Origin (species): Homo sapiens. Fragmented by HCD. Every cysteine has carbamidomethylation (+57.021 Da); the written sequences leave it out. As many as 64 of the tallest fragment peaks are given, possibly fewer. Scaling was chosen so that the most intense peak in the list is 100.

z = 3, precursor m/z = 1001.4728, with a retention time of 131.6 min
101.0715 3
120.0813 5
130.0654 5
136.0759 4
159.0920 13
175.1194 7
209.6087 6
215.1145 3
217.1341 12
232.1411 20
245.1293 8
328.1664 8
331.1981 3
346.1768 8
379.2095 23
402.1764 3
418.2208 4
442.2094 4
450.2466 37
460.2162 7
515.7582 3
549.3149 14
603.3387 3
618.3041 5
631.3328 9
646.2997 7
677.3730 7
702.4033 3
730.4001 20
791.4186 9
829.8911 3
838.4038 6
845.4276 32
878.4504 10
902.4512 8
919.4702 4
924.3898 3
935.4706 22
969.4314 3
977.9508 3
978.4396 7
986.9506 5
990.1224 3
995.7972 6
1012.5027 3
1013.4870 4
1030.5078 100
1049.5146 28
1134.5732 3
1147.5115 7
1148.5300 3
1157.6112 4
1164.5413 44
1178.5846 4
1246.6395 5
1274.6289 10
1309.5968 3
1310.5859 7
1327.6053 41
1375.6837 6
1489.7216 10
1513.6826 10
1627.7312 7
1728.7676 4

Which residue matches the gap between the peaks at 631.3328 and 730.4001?
The distance between the peaks is 99.0673, which fits the residue mass of valine (V), 99.0684.

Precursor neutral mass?
3001.397 Da; that is (m/z − 1.00728) times 3.

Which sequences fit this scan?
NFRNVVDGQPFTNWYDNGSNQVAFGR (99%)

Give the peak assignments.
  175.12 y1
  232.14 y2
  379.21 y3
  450.25 y4
  549.31 y5
  677.37 y6
  791.42 y7
  878.45 y8
  935.47 y9
  1049.51 y10
  1164.54 y11
  1327.61 y12
  1513.68 y13
  1627.73 y14
  1728.77 y15
  986.95 y17^2
  418.22 b3
  631.33 b5
  730.40 b6
  845.43 b7
  902.45 b8
  1030.51 b9
  515.76 b9^2
  1274.63 b11
  1375.68 b12
  1489.72 b13
  838.40 b14^2
  215.11 y2-17
  1147.51 y11-17
  1309.60 y12-18
  1310.59 y12-17
  977.95 y17-18^2
  978.44 y17-17^2
  1012.50 b9-18
  1013.49 b9-17
  829.89 b14-17^2
  603.34 a5
  702.40 a6
  1246.64 a11
  995.80 p-17^3
  217.13 internal PF-28
  245.13 internal PF
  328.17 internal PFT-18
  346.18 internal PFT
  402.18 internal TNW
  460.22 internal PFTN
  646.30 internal PFTNW
  101.07 immonium Q
  120.08 immonium F
  136.08 immonium Y
  159.09 immonium W

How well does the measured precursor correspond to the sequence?
Calculation gives m/z 1001.4691, hence an error of +3.7 ppm.

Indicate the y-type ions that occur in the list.
y1, y2, y3, y4, y5, y6, y7, y8, y9, y10, y11, y12, y13, y14, y15 and y17.

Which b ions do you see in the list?
b3, b5, b6, b7, b8, b9, b11, b12, b13 and b14.